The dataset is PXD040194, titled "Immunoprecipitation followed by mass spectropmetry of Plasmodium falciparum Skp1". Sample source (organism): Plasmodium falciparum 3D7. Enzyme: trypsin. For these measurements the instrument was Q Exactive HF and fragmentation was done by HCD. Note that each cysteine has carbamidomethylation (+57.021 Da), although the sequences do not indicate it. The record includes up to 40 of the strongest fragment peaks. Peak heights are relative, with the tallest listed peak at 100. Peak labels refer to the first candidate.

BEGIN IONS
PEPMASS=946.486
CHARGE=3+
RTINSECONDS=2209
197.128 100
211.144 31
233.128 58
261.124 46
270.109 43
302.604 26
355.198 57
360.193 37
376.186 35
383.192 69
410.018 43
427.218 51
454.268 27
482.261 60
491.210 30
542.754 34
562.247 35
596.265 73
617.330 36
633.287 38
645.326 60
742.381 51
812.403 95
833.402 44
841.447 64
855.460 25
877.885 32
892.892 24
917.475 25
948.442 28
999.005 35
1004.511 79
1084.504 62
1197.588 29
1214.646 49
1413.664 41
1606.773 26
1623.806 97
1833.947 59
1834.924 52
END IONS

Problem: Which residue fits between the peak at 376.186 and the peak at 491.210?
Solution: Delta = 115.024; match: aspartate (D) (residue mass 115.027).

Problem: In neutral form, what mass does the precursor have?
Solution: Subtract 1.00728 from the m/z and multiply the result by 3: 2836.436 Da.

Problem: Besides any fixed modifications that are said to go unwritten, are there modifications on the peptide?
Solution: Yes, this peptide carries deamidation on N5.

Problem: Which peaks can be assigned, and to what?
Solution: 376.186: y3 +NDK; 491.210: y4 +D; 562.247: y5 +A; 633.287: y6 +A; 833.402: y8 +SL; 1084.504: y10 +HN; 542.754: y10++; 1197.588: y11 +I; 1413.664: y13 +TD; 1623.806: y15 +PL; 812.403: y15++; 1833.947: y17 +PL; 917.475: y17++; 999.005: y18++ +Y; 197.128: b2 +VP; 360.193: b3 +Y; 742.381: b7; 841.447: b8 +V; 1004.511: b9 +Y; 1214.646: b11 +PL; 1606.773: y15-NH3; 211.144: internal-PL; 233.128: internal-PY-CO; 261.124: internal-PY; 270.109: internal-PN(deam)G; 383.192: internal-PN(deam)GI; 427.218: internal-PLTD; 482.261: internal-PN(deam)GIV; 645.326: internal-PN(deam)GIVY

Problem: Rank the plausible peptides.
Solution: VPYPN(deam)GIVYPLPLTDIHNSLAADNDK
Confidence in the match: probable
Not ruled out: nothing close

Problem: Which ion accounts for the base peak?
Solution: m/z 197.128 is identified as b2, representing the first 2 residues (VP), charge 1+.